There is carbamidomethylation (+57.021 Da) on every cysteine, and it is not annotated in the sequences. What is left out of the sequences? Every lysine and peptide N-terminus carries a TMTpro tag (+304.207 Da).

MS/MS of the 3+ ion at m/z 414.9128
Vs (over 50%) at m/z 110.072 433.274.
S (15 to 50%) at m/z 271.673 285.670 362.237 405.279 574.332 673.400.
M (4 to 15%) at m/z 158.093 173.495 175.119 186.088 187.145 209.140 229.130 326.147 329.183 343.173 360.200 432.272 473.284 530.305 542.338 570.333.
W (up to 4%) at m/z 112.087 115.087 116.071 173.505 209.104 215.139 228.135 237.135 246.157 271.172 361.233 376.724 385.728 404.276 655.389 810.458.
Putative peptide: GAHVTINAR - 99%
Matched intensity: 88%; Source protein: Drebrin-like protein (Dbnl, Q62418); Order taken from the database: none
Ions assigned:
* 110.07 = immonium H
* 433.27 = b2
* 574.33 = y5
* 362.24 = b1
* 405.28 = a2
* 673.40 = y6
* 285.67 = b3++
* 175.12 = y1
* 473.28 = y4
* 570.33 = b3
* 187.15 = int(TI-CO)
* 343.17 = y3-NH3
* 158.09 = y1-NH3
* 542.34 = a3
* 360.20 = y3
* 229.13 = y2-NH3
* 329.18 = int(TIN)
* 186.09 = int(NA)
* 209.14 = int(HV-CO)
* 215.14 = int(TI)
* 376.72 = b5-H2O++
* 655.39 = y6-H2O
* 228.14 = int(IN)
* 237.14 = int(HV)
* 246.16 = y2
* 810.46 = y7
* 209.10 = int(AH)
* 112.09 = immonium R-NH3
* 385.73 = b5++

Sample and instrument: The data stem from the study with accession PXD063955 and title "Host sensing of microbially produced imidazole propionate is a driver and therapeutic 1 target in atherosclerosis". Taxonomy: Mus musculus. The proteins underwent trypsin digestion. Instrument used: Orbitrap Fusion. Fragmentation used: HCD.